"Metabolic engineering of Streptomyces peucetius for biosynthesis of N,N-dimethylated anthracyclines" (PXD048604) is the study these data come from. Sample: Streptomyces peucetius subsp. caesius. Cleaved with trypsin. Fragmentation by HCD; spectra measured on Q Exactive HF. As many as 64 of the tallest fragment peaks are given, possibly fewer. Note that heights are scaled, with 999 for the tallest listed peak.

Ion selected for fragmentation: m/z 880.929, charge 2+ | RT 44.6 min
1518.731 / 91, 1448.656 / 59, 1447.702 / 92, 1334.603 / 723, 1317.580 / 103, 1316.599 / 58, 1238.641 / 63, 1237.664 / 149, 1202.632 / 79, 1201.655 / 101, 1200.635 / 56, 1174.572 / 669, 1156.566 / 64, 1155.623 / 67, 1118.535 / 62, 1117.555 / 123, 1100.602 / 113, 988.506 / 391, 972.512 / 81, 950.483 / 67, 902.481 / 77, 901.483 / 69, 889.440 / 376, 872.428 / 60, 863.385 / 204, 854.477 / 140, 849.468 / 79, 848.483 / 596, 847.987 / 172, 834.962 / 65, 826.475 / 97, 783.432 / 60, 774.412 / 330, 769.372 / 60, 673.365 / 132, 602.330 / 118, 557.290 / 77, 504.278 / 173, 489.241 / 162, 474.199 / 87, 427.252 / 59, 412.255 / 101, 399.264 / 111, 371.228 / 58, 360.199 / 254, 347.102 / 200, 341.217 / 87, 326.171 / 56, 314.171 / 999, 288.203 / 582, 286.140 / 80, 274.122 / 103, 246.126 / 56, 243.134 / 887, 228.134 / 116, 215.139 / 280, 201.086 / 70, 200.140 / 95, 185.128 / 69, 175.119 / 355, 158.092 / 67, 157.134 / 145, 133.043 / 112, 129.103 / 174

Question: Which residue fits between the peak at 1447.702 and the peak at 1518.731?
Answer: Subtraction gives 71.029, which matches the residue mass of alanine (A) (71.037).

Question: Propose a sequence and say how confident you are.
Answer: IEAIC(+57.02)GEVDTAIEGGAR
Reliability: 99%

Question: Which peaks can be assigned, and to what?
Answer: y1 +R (175.119); y4 +GGA (360.199); y5 +E (489.241); y6 +I (602.330); y7 +A (673.365); y8 +T (774.412); y9 +D (889.440); y10 +V (988.506); y11 +E (1117.555); y12 +G (1174.572); y13 +C(+57.02) (1334.603); y14 +I (1447.702); y15 +A (1518.731); b2 +IE (243.134); b3 +A (314.171); b4 +I (427.252); b8 (872.428); y1-NH3 (158.092); y12-H2O (1156.566); y13-H2O (1316.599); y13-NH3 (1317.580); a2 (215.139); a4 (399.264); internal AI-CO (157.134); internal AI (185.128); internal EA (201.086); internal IC(+57.02)-CO (246.126); internal IC(+57.02) (274.122); internal GEV (286.140); internal C(+57.02)GE (347.102); internal EAIC(+57.02) (474.199); Imm-C(cam) (133.043)